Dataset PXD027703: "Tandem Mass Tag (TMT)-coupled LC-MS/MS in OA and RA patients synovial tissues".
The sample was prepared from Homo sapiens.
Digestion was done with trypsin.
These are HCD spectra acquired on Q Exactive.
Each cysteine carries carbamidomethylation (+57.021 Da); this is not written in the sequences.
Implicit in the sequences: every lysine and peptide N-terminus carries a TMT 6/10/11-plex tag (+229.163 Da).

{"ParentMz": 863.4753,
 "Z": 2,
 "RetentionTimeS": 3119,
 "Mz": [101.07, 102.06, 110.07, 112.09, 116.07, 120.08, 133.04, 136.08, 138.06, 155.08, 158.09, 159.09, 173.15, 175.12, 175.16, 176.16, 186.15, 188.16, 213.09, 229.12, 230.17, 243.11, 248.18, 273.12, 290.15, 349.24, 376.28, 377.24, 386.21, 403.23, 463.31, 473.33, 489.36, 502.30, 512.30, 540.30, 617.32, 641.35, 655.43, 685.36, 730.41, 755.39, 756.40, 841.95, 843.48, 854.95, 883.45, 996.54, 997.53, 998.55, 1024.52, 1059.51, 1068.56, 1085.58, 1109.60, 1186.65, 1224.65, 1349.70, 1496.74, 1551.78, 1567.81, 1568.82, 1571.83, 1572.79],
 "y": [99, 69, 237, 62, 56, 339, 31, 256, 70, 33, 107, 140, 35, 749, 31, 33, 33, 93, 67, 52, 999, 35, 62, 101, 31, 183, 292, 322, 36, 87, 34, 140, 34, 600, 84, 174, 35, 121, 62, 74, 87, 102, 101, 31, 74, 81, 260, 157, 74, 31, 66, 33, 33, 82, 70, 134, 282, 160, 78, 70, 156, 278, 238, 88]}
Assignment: FYTNQLLDVLDR - 99%
PTMs: only the fixed ones
Theoretical neutral mass: 1724.9300 Da
Error: +3.5 ppm
Bonds covered: 11 of 11
Precursor neutral mass: 1724.936 Da
Residues whose order the peaks leave open: none
Assigned peaks: 101.07 (immonium Q); 112.09 (immonium R-NH3); 120.08 (immonium F); 136.08 (immonium Y); 158.09 (y1-NH3); 175.12 (y1); 229.12 (internal LD); 230.17 (tag ion); 243.11 (internal NQ); 273.12 (y2-NH3); 290.15 (y2); 349.24 (a1); 377.24 (b1); 386.21 (y3-NH3); 403.23 (y3); 502.30 (y4); 512.30 (a2); 540.30 (b2); 617.32 (y5); 641.35 (b3); 730.41 (y6); 755.39 (b4); 843.48 (y7); 854.95 (prec-NH3++); 883.45 (b5); 996.54 (b6); 1068.56 (y9-NH3); 1085.58 (y9); 1109.60 (b7); 1186.65 (y10); 1224.65 (b8); 1349.70 (y11)